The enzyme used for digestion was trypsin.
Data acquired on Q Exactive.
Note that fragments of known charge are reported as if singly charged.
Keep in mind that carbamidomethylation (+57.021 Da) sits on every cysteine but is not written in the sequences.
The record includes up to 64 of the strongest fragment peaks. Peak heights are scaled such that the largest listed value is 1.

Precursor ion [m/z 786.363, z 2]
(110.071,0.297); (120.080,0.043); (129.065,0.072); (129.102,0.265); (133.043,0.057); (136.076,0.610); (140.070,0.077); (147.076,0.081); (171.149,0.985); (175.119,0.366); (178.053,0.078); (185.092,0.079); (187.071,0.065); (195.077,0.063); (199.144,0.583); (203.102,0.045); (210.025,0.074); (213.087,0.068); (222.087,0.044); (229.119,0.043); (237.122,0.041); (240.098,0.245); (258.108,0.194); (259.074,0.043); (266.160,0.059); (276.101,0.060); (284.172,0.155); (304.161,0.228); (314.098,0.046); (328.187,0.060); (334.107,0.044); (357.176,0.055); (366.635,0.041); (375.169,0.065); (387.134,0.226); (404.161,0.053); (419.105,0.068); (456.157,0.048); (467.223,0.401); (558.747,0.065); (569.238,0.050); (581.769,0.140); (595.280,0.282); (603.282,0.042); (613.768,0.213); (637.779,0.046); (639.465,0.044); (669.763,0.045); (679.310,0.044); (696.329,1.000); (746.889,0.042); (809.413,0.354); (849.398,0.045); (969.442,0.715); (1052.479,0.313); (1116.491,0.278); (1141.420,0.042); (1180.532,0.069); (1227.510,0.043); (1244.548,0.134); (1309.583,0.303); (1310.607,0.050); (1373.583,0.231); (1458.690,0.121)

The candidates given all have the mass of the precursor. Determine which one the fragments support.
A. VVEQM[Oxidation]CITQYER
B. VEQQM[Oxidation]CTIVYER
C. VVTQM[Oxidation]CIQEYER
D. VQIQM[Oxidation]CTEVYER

Candidate A. Compare the matched b and y ions: 14 for A, 5 for B, 5 for C and 3 for D.

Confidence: 0.99
Annotated peaks: y5 696.329; a2 171.149; y7 969.442; immonium Y 136.076; b2 199.144; y3 467.223; y1 175.119; y6 809.413; y8-CH4SO 1052.479; y10-CH4SO 1309.583; y4 595.280; y8 1116.491; internal EQ-H2O 240.098; y10 1373.583; y2 304.161; y9-H2O(2+) 613.768; internal EQ 258.108; y9 1244.548; y9-CH4SO 1180.532; y8(2+) 558.747; internal CIT 375.169; internal QM[Oxidation] 276.101; b3 328.187; immonium C(cam) 133.043; internal VEQ 357.176; y5-NH3 679.310; internal VE 229.119; y9-NH3 1227.510; b5 603.282